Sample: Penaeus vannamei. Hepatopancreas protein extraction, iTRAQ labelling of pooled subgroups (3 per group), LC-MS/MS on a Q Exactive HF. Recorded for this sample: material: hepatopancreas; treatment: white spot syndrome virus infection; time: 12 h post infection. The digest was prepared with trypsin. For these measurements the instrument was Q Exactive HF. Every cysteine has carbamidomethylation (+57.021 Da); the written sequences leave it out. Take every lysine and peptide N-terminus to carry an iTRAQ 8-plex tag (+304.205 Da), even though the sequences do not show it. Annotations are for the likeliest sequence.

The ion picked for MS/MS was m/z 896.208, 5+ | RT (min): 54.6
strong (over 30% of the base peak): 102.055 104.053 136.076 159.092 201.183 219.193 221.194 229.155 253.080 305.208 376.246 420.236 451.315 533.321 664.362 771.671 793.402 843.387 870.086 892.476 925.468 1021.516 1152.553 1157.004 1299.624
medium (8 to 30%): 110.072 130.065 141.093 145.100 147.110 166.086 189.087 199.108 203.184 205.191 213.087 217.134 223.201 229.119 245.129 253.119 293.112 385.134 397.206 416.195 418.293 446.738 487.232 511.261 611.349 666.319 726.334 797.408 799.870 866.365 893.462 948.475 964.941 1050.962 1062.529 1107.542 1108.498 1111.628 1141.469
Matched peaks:
451.32	y1
611.35	y2
797.41	y4
925.47	y6
1062.53	y7
726.33	y10^2+
799.87	y11^2+
843.39	y12^2+
964.94	y14^2+
1050.96	y16^2+
1157.00	y18^2+
771.67	y18^3+
420.24	b1
533.32	b2
664.36	b3
793.40	b4
892.48	b5
1021.52	b6
1152.55	b7
1299.62	b8
213.09	int. PD
217.13	int. FP-CO
229.12	int. EV
245.13	int. FP
293.11	int. YE
385.13	int. PDGD
416.20	int. PFGN
487.23	int. PFGNA
102.06	immonium E
104.05	immonium M
110.07	immonium H
136.08	immonium Y
159.09	immonium W
Likeliest peptide: DIMEVEMFPFGNASYEPDGDGWSFTCQHGAGECK
Reliability: 90%
Elemental formula: C181[13C]14H282N48[15N]2O63S4 | Calculated monoisotopic mass: 4475.9693 Da | From protein: Gamma-interferon-inducible lysosomal thiol reductase (GILT, E5L4Q1) | Neutral mass: 4476.004 Da